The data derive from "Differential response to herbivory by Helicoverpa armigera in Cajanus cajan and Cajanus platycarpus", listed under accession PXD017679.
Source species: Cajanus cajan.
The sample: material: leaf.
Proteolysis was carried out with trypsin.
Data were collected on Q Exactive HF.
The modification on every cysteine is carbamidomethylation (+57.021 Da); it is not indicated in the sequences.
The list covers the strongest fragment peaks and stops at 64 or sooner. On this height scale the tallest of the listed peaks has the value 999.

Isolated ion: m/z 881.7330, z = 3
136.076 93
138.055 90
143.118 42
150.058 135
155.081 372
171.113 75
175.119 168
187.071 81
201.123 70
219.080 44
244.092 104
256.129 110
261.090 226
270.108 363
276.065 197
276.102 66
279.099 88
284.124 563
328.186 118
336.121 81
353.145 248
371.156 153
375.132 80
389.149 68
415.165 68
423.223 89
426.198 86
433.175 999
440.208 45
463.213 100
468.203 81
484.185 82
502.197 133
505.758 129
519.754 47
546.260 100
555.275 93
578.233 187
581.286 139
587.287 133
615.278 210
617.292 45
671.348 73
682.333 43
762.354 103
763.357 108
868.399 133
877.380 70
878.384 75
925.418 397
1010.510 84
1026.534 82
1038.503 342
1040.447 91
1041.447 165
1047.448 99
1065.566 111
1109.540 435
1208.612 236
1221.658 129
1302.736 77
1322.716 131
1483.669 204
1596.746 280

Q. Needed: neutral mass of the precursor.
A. Taking the proton mass 1.00728 off the m/z and then multiplying by 3 gives 2642.177 Da.

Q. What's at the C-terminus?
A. M = methionine.

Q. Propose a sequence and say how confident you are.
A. CVAHLTGEGIAVCDLPGDTMLPGEM (confidence 99%)

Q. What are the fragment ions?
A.
int(VA-28) 143.118
y1 150.058
int(PG) 155.081
int(VA) 171.113
int(GE) 187.071
int(GEG) 244.092
y2-18 261.090
int(PGD) 270.108
int(CD) 276.065
y2 279.099
int(PGE) 284.124
y3 336.121
int(PGDT) 371.156
int(VCD) 375.132
int(CDL) 389.149
y4-18 415.165
y4 433.175
a4 440.208
b9^2 463.213
b4 468.203
int(PGDTM) 502.197
b10^2 519.754
y5 546.260
b11^2 555.275
b5 581.286
int(PGDTML) 615.278
b6 682.333
b8 868.399
b9 925.418
a10 1010.510
b10 1038.503
y10 1047.448
b11 1109.540
b12 1208.612
b14 1483.669
b15 1596.746

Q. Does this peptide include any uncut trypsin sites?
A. None.

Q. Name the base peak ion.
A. The signal at m/z 433.175 corresponds to y4, namely the last 4 residues (PGEM), charge 1+.